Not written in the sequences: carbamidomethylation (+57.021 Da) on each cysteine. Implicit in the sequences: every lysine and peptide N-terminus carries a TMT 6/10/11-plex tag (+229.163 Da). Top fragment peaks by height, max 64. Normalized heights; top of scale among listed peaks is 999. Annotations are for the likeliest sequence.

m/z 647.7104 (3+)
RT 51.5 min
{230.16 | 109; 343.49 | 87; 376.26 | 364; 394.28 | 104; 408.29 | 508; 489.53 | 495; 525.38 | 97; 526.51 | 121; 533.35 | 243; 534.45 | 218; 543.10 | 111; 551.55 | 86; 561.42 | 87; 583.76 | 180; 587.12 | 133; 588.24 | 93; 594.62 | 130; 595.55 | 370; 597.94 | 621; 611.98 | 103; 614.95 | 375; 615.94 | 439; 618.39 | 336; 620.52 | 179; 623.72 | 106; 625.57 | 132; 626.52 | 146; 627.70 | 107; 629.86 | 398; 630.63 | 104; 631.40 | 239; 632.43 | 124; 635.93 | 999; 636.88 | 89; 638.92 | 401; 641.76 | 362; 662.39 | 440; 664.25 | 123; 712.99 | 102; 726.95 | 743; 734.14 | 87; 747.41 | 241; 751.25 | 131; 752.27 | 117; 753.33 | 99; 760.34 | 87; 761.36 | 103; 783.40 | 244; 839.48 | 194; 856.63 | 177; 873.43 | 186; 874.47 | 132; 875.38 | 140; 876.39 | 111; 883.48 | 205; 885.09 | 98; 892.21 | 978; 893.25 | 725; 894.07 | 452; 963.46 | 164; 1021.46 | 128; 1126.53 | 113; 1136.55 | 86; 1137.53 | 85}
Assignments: y1 +K 376.26 | y2 +L 489.53 | y3 +E 618.39 | y4 +E 747.41 | y6 +SE 963.46 | y7 +Y 1126.53 | b3^2 +KVE 408.29 | b5^2 +YS 533.35 | b6^2 +E 597.94 | b7^2 +E 662.39 | b8^2 +E 726.95 | b9^2 +L 783.40 | prec-H2O^3 641.76
Call: KVEYSEEELK 0.99
Modifications: only the fixed ones
Elemental formula: C79[13C]12H148N15[15N]3O27
Theoretical neutral mass: 1940.1075 Da
Share of listed intensity explained: 32%
Cleavages seen: 7 of 9
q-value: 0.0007
Protein: X-ray repair cross-complementing protein 6 (XRCC6, P12956)
Specificity: one end was not made by the enzyme

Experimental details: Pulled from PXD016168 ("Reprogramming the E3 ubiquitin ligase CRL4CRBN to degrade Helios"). The sample comes from Homo sapiens. Conditions of this sample: run type: fraction series; strain: Jurkat; material: cells; health: T-cell acute lymphoblastic leukemia cell line; time: 4 hours; tmt channels: vehicle (DMSO) x3, ALV1 1 µM, ALV2 1 µM; fraction: 5. Digest: trypsin. Instrument and fragmentation method: Orbitrap Fusion Lumos, CID. Fragments were measured at unit resolution, so match them within 0.5 m/z.